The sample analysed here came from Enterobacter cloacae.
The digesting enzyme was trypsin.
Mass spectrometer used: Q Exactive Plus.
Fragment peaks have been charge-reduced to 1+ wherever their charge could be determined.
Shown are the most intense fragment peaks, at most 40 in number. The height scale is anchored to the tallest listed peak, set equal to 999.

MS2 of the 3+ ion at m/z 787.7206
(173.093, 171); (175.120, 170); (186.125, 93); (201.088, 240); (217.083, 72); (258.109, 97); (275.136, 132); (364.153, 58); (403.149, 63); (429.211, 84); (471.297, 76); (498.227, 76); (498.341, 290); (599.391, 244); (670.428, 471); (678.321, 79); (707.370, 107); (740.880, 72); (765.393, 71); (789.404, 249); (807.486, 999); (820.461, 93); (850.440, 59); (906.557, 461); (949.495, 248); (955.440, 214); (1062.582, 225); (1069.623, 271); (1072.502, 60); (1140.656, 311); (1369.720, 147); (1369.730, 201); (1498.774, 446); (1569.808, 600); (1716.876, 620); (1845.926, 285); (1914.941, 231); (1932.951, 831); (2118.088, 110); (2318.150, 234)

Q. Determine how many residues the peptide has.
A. 21 amino acid residues.

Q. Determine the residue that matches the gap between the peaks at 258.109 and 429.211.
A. It works out to 171.102, which fits lysine (K) with carbamylation (residue mass 171.101).

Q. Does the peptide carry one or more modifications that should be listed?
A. Yes, the peptide bears carbamylation on K4.

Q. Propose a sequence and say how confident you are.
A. AEGK[Carbamyl]SEFAENDAYVHATPLIR
Match confidence: 90%
Other candidates: none

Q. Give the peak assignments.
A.
173.093,a2
175.120,y1
201.088,b2
217.083,int. SE
258.109,b3
364.153,int. SEF
429.211,b4
498.341,y4
599.391,y5
670.428,y6
740.880,y13-H2O 2+
807.486,y7
906.557,y8
1069.623,y9
1140.656,y10
1369.720,y12
1498.774,y13
1569.808,y14
1716.876,y15
1845.926,y16
1914.941,y17-H2O
1932.951,y17

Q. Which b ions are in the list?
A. b2, b3 and b4.